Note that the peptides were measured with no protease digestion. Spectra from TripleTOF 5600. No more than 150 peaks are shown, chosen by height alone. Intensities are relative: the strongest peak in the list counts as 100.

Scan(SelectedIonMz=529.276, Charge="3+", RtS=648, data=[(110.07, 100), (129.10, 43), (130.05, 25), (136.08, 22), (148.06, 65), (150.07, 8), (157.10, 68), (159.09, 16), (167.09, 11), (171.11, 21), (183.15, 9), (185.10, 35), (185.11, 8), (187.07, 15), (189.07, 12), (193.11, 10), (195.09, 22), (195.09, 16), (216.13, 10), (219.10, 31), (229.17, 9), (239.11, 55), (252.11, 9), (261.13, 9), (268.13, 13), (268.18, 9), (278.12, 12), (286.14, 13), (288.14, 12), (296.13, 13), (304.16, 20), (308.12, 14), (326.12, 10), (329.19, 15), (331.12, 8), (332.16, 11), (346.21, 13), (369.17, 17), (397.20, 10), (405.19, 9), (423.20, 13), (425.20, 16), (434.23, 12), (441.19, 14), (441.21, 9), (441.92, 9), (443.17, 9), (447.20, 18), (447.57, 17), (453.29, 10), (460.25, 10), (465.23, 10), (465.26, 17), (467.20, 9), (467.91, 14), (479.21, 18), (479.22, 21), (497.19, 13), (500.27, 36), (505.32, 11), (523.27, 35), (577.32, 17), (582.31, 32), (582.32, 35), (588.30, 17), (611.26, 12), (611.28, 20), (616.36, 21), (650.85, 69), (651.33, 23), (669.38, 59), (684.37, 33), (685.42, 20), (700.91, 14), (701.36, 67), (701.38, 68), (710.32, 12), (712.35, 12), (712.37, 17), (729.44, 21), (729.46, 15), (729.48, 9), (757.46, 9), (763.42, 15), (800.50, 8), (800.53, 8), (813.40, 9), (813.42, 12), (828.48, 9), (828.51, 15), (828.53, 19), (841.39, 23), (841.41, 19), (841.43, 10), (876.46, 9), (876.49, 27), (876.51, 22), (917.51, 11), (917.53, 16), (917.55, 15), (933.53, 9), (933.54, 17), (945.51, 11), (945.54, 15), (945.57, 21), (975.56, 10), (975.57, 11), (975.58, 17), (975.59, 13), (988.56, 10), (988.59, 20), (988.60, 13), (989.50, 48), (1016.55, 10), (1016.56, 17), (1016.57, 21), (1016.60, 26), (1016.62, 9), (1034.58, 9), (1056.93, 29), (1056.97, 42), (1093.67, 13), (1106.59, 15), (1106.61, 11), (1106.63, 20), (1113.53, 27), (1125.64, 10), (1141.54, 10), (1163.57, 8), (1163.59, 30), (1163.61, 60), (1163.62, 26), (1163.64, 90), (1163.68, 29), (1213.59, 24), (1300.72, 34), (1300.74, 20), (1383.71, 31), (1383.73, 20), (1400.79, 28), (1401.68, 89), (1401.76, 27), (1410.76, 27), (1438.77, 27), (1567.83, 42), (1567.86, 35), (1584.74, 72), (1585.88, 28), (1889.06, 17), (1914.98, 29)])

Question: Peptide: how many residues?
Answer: Peptide length = 14 residues.

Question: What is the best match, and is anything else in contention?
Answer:
1. SPTHGMVIRKPYAE	99%

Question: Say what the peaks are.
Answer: 148.06 y(1), 219.10 y(2), 479.21 y(4), 304.16 y(5)²⁺, 763.42 y(6), 876.49 y(7), 975.58 y(8), 1106.59 y(9), 1163.62 y(10), 582.32 y(10)²⁺, 650.85 y(11)²⁺, 434.23 y(11)³⁺, 1401.76 y(12), 701.36 y(12)²⁺, 185.10 b(2), 286.14 b(3), 423.20 b(4), 611.26 b(6), 710.32 b(7), 684.37 b(12)²⁺, 1438.77 b(13), 130.05 y(1)-H2O, 1383.71 y(12)-H2O, 268.13 b(3)-H2O, 405.19 b(4)-H2O, 157.10 a(2), 1410.76 a(13), 523.27 prec-H2O³⁺, 288.14 internal GMV, 332.16 internal PYA, 425.20 internal HGMV, 460.25 internal KPYA, 110.07 imm. H